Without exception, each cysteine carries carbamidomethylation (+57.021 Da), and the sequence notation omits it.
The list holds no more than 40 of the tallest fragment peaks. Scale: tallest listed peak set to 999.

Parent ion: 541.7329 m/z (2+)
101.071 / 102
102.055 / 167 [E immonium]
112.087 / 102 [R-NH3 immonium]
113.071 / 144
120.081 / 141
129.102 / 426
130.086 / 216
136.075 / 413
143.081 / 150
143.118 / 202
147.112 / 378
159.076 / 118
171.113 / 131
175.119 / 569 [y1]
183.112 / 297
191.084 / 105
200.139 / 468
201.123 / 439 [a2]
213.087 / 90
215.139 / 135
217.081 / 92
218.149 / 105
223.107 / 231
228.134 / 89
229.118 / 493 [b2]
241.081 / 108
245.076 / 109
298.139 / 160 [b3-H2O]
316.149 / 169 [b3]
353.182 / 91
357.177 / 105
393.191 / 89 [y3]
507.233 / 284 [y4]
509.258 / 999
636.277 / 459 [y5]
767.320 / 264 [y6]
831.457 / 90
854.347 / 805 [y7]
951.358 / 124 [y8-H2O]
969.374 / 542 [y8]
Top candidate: LDSMENSMR
Conf.: near certain
Calculated monoisotopic mass: 1081.4532 Da; Precursor mass error: -1.8 ppm; Share of listed intensity explained: 46%; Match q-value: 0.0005; Species: Marchantia polymorpha; Observed mass: 1081.451 Da; Order not fixed by the main ion series: S7-M8

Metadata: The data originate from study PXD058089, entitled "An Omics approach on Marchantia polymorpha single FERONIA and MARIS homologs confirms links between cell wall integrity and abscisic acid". The biological material was derived from Marchantia polymorpha. Experimental condition: run type: fraction series; material: thallus with rhizoids; pooled conditions: Tak-1, Tak-2, Mpfer-1, Mpmri-1; extract: strong cation exchange fractionation; fraction: SCX fraction 5. The proteins were cleaved with trypsin. Instrument used: Q Exactive Plus. Fragmentation used: HCD.